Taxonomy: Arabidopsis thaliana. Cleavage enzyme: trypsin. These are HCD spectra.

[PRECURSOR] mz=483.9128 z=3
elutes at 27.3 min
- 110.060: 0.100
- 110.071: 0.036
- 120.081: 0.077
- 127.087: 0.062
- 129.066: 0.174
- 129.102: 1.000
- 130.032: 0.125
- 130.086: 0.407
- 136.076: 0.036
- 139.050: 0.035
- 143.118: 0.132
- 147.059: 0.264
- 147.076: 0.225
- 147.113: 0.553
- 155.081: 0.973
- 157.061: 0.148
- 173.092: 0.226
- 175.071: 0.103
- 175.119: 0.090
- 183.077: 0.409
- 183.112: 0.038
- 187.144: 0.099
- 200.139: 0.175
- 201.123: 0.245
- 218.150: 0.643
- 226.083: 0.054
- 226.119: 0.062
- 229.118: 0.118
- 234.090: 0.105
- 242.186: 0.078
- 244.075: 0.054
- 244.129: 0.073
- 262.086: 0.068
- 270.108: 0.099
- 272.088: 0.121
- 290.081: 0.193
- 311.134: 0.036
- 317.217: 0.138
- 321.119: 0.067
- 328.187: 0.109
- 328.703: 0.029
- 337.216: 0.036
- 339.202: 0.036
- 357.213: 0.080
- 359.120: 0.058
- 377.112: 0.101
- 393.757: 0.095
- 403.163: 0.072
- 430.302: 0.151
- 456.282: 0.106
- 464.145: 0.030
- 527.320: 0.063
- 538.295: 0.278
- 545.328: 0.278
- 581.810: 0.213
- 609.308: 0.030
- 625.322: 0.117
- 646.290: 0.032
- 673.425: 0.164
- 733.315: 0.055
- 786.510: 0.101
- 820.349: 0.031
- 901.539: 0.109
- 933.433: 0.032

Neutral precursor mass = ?
1448.717 Da, from (m/z − 1.00728) × 3.

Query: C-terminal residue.
K (lysine).

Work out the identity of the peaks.
ion	m/z
y1	147.113
y2	218.150
y3	317.217
y4	430.302
y5	545.328
y6	673.425
y6(2+)	337.216
y7	786.510
y7(2+)	393.757
y8	901.539
y9(2+)	538.295
y10(2+)	581.810
y11(2+)	625.322
y1-H2O	129.102
y1-NH3	130.086
y2-H2O	200.139
y2-NH3	201.123
y5-H2O	527.320
y6-NH3(2+)	328.703
b2-H2O	183.077
b3-H2O	270.108
a2	173.092
internal-SS-CO	147.076
internal-SS-H2O	157.061
internal-SS	175.071
internal-DL	229.118
internal-SC(pam)-CO	234.090
internal-LK	242.186
internal-SC(pam)-H2O	244.075
internal-KD	244.129
internal-SC(pam)	262.086
internal-C(pam)D	290.081
internal-DLV	328.187
internal-DLK	357.213
internal-SC(pam)D	377.112
internal-C(pam)DL	403.163
internal-KDLV	456.282
internal-SSC(pam)D	464.145

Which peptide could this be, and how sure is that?
EASSC(pam)DLKDLVAK - probable, 90%

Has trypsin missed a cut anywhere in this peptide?
1 missed: after K8.

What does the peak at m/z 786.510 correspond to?
The m/z 786.510 peak is y7, meaning the last 7 residues (LKDLVAK), charge 1+.